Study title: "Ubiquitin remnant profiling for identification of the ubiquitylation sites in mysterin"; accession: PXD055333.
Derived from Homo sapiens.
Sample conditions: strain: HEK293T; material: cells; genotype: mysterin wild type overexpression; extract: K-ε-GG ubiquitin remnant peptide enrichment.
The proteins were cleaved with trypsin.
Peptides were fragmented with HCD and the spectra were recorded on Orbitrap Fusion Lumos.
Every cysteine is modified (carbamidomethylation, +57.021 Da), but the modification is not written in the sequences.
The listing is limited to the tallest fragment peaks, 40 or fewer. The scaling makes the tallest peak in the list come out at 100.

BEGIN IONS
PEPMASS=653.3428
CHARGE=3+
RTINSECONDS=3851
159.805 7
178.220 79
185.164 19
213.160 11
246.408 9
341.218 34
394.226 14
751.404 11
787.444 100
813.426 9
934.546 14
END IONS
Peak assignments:
mz,ion
787.444,y6
394.226,y6++
213.160,b2
185.164,a2
Hits: {"VLFSYGYGANVPTTAK[GG]R": 0.60, "something unlisted": 0.40}
Neutral mass: 1957.007 Da